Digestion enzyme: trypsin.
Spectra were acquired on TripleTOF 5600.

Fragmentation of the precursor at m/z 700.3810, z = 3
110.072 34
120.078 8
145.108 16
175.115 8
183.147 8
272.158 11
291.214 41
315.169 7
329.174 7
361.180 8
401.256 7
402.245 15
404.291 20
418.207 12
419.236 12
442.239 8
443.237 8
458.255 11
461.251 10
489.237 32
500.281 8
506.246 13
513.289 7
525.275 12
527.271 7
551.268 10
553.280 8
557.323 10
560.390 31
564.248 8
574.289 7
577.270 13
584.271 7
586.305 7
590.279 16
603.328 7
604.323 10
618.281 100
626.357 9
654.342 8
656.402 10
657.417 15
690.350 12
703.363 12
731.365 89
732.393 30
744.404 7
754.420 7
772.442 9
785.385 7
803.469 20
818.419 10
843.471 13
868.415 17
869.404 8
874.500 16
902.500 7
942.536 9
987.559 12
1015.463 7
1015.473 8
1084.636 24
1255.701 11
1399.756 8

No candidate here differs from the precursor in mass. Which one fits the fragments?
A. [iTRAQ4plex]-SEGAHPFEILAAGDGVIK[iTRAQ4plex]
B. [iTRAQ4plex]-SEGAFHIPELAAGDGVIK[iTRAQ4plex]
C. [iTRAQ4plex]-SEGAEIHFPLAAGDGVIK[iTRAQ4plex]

The answer is C.

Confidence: 0.99
Ion assignments: 110.072 immonium H, 120.078 immonium F, 145.108 whole tag, 291.214 y1, 361.180 b2, 402.245 y7^2, 404.291 y2, 418.207 b3, 489.237 b4, 560.390 y4, 604.323 b10-H2O^2, 618.281 b5, 657.417 y5-H2O, 731.365 b6, 803.469 y7, 868.415 b7, 874.500 y8, 1015.473 b8, 1084.636 y10